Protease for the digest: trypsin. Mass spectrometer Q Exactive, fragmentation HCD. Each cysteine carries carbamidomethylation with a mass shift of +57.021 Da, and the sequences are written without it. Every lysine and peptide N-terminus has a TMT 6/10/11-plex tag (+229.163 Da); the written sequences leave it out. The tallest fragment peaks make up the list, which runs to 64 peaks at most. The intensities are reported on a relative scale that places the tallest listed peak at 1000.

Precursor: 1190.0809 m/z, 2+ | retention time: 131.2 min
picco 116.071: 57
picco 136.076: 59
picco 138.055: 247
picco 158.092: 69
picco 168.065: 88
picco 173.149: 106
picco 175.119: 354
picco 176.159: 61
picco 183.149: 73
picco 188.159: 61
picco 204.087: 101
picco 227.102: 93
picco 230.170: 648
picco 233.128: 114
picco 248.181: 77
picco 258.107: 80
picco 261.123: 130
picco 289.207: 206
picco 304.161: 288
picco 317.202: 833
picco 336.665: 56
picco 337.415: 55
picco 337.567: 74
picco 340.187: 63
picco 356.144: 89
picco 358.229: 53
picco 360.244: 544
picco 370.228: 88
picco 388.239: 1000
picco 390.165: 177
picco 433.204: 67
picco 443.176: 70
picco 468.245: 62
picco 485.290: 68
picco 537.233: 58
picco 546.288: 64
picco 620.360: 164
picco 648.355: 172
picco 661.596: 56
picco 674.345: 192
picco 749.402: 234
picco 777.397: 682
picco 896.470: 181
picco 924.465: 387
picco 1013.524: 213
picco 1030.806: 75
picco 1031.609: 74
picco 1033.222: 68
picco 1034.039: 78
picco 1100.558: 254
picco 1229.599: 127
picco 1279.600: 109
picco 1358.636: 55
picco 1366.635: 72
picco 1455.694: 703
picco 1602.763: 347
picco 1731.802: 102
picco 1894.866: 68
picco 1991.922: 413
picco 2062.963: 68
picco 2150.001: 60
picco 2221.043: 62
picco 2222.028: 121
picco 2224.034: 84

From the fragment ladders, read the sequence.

The neutral mass is 2378.147 Da for the 2+ precursor at m/z 1190.0809.

The y series is read from the C-terminus and starts from water plus a proton (19.018):
y1 175.119: +156.101 = R
y2 304.161: +129.042 = E
y3 433.204: +129.043 = E
y4 546.288: +113.084 = L/I
y5 674.345: +128.057 = Q
y ion 1013.524: +339.179 = residues left unassigned
y ion 1100.558: +87.034 = S
y ion 1229.599: +129.041 = E
y ion 1358.636: +129.037 = E
y ion 1455.694: +97.058 = P
y ion 1602.763: +147.069 = F
y ion 1731.802: +129.039 = E
y ion 1894.866: +163.064 = Y
y ion 1991.922: +97.056 = P
y ion 2062.963: +71.041 = A
Gap from the last y ion to MH+: 316.19 = S with the terminal +229.16

b series (read from the N-terminus; start 1.007, a proton):
b1 317.202: +316.195 = S with the terminal +229.16
b2 388.239: +71.037 = A
b3 485.290: +97.051 = P
b4 648.355: +163.065 = Y
b5 777.397: +129.042 = E
b6 924.465: +147.068 = F
b ion 1279.600: +355.135 = residues left unassigned
b ion 1366.635: +87.035 = S

So far the sequence reads SAPYEFPEES<gap 339.179>QLEER, with masses in place of the unread parts. Read L as L or I.

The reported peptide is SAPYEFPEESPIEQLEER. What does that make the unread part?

PIE weighs 339.179, for the gap of 339.179.
Peptide mass: 2378.148 Da (calculated).

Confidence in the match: 99%
Marked peaks:
* 175.12 = y1
* 304.16 = y2
* 433.20 = y3
* 546.29 = y4
* 674.35 = y5
* 1013.52 = y8
* 1100.56 = y9
* 1229.60 = y10
* 1358.64 = y11
* 1455.69 = y12
* 1602.76 = y13
* 1731.80 = y14
* 1894.87 = y15
* 1991.92 = y16
* 2062.96 = y17
* 317.20 = b1
* 388.24 = b2
* 485.29 = b3
* 648.36 = b4
* 777.40 = b5
* 924.47 = b6
* 1279.60 = b9
* 1366.64 = b10
* 158.09 = y1-NH3
* 370.23 = b2-H2O
* 289.21 = a1
* 360.24 = a2
* 620.36 = a4
* 749.40 = a5
* 896.47 = a6
* 227.10 = int. PE
* 233.13 = int. PY-CO
* 258.11 = int. EQ
* 261.12 = int. PY
* 340.19 = int. PIE
* 356.14 = int. PEE
* 390.17 = int. PYE
* 443.18 = int. PEES
* 468.25 = int. PIEQ
* 537.23 = int. PYEF
* 136.08 = imm. Y
* 230.17 = intact tag